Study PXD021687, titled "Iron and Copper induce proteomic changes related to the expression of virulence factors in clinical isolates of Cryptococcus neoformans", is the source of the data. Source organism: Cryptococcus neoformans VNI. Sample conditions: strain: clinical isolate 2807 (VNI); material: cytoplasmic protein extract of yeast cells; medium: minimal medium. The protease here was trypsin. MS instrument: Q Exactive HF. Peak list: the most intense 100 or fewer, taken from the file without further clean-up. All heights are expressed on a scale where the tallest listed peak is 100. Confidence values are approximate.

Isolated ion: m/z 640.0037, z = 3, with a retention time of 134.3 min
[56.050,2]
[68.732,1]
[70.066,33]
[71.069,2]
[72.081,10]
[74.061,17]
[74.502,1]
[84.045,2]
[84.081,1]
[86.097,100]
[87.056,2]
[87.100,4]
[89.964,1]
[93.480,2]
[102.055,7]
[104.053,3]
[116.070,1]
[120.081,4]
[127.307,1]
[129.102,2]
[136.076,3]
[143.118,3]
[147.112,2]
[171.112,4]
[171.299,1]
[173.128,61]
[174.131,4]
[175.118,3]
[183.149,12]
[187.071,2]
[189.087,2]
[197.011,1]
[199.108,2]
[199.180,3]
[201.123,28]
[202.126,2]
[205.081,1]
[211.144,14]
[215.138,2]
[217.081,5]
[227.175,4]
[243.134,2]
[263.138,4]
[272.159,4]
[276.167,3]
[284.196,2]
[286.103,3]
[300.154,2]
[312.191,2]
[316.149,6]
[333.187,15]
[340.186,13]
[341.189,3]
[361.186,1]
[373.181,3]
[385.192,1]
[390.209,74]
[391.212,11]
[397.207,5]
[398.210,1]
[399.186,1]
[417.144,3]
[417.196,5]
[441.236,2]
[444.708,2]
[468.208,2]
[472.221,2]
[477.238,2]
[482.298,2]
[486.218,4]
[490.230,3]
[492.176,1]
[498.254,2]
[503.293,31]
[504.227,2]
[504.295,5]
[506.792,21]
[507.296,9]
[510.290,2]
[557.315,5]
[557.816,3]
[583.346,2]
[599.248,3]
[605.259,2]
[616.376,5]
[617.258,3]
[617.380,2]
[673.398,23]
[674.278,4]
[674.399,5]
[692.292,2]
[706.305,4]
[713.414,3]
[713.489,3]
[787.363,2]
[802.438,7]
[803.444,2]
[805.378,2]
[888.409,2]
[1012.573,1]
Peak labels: 175.12 [y1], 276.17 [y2], 333.19 [y3], 390.21 [y4], 503.29 [y5], 616.38 [y6], 673.40 [y7], 802.44 [y8], 1012.57 [y10], 506.79 [y10(2+)], 557.32 [y11(2+)], 201.12 [b2], 316.15 [b3], 417.20 [b4], 504.23 [b5], 692.29 [b7], 805.38 [b8], 373.18 [y4-17], 399.19 [b4-18], 486.22 [b5-18], 617.26 [b6-18], 674.28 [b7-18], 787.36 [b8-18], 888.41 [b9-18], 173.13 [a2], 143.12 [GL-28 internal], 171.11 [GL internal], 183.15 [PL-28 internal], 187.07 [EG internal], 189.09 [TS internal], 199.11 [TP internal], 199.18 [LL-28 internal], 211.14 [PL internal], 215.14 [LT internal], 217.08 [DT internal], 227.18 [LL internal], 243.13 [LE internal], 272.16 [GLT internal], 284.20 [GLL internal], 300.15 [LEG internal], 312.19 [LTP internal], 340.19 [PLE internal], 397.21 [PLEG internal], 441.24 [TPLE internal], 510.29 [PLEGL internal], 70.07 [immonium P], 74.06 [immonium T], 84.05 [immonium E-18], 86.10 [immonium L/I], 102.06 [immonium E], 104.05 [immonium M], 71.07 [immonium P isotope], 87.10 [immonium L/I isotope], 174.13 [a2 isotope], 202.13 [b2 isotope], 341.19 [PLE internal isotope], 391.21 [y4 isotope], 398.21 [PLEG internal isotope], 504.30 [y5 isotope], 507.30 [y10(2+) isotope], 557.82 [y11(2+) isotope], 617.38 [y6 isotope], 674.40 [y7 isotope], 803.44 [y8 isotope]
ID: SIDTSMGLTPLEGLLGGTR
How sure: high, 99%
Modified residues: none | Molecular formula: C81H140N22O29S | Bonds covered: 15 of 18 | Species: Cryptococcus neoformans | Measured neutral mass: 1916.989 Da